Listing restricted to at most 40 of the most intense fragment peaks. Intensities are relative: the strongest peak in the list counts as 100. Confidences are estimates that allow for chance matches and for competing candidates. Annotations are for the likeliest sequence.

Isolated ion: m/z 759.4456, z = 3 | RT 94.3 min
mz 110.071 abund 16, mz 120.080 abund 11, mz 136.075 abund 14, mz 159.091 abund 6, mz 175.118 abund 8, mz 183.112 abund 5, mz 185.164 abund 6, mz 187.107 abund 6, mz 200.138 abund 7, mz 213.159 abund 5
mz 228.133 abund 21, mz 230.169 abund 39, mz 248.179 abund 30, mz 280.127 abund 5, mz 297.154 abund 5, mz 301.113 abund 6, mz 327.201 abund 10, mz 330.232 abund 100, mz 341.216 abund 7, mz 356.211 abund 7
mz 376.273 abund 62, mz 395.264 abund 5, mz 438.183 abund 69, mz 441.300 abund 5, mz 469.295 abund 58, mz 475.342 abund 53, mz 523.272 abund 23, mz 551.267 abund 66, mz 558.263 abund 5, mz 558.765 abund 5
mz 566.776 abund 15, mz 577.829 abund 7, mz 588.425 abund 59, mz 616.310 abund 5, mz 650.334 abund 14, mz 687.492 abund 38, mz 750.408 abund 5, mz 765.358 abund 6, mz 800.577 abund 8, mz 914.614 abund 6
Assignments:
  376.273 y1 +K[TMT6plex]
  475.342 y2 +V
  588.425 y3 +I
  687.492 y4 +V
  800.577 y5 +L
  914.614 y6 +N
  438.183 b2 +[TMT6plex]-GC[Trioxidation]
  551.267 b3 +I
  650.334 b4 +V
  765.358 b5 +D
  523.272 a3
  185.164 internal IV-CO
  187.107 internal SV
  200.138 internal NL-CO
  213.159 internal IV
  228.133 internal NL
  301.113 internal DAN
  327.201 internal VLN
  341.216 internal LNL
  230.169 whole tag
Sequence: [TMT6plex]-GC[Trioxidation]IVDANLSVLNLVIVK[TMT6plex]
Probability: 90%
PTMs: a TMT 6/10/11-plex tag on the N-terminus, trioxidation on C2 and a TMT 6/10/11-plex tag on K17; Monoisotopic mass: 2275.3227 Da; Mass error: -3.4 ppm; Matched intensity: 62%; Cleavages seen: 10 of 16; From protein: Small ribosomal subunit protein eS6 (Rps6, P62754)

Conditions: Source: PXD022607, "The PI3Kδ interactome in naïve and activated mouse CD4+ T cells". Source species: Mus musculus. Conditions of this sample: material: CD4+ T cell blasts; extract: streptavidin affinity purification; mixed: p110δ-AviTag vs control pull-down, unstimulated vs TCR-stimulated. Digested with trypsin. The fragmentation method was HCD, and the measurements were made on Q Exactive Plus.